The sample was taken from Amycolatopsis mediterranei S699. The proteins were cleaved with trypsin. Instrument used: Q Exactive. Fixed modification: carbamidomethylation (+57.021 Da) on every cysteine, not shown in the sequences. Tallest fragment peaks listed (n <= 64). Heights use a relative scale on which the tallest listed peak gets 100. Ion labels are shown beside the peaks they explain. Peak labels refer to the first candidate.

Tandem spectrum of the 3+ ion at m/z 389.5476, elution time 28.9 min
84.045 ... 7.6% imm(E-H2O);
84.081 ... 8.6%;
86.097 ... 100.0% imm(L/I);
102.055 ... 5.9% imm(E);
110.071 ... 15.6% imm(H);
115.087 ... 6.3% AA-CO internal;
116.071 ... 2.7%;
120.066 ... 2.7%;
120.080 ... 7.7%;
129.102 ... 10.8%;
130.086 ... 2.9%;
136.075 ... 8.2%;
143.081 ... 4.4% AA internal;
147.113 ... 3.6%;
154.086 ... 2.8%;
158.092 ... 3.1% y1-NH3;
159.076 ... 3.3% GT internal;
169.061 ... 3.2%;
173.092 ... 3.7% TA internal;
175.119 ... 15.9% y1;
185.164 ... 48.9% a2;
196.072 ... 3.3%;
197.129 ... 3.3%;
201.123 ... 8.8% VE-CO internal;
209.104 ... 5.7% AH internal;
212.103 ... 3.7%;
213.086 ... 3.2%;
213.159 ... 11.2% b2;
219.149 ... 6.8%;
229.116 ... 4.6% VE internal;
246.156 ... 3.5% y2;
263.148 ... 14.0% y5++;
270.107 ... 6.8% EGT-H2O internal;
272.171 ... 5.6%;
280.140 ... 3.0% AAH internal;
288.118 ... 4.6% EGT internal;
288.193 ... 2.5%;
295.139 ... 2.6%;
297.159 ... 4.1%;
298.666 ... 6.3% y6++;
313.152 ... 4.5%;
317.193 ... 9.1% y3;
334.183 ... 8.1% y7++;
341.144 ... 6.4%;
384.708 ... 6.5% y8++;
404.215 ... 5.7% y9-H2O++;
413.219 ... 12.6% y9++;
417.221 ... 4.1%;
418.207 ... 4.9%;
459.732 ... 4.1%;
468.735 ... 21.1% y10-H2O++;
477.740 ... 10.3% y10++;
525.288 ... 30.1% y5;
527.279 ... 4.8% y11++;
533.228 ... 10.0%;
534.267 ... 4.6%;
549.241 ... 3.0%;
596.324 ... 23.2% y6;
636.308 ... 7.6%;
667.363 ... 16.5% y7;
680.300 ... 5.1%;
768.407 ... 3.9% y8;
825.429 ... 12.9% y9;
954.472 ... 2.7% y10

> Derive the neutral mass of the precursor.
Multiplying (m/z − 1.00728) by 3 gives a neutral mass of 1165.621 Da.

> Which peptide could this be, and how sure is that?
IVEGTAAHAAAR
Posterior probability: 99%
Could also be: none

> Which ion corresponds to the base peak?
The annotation at m/z 86.097 is imm(L/I), which stands for the immonium ion of leucine or isoleucine.

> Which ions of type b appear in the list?
b2.

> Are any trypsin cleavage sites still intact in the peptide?
Zero missed sites.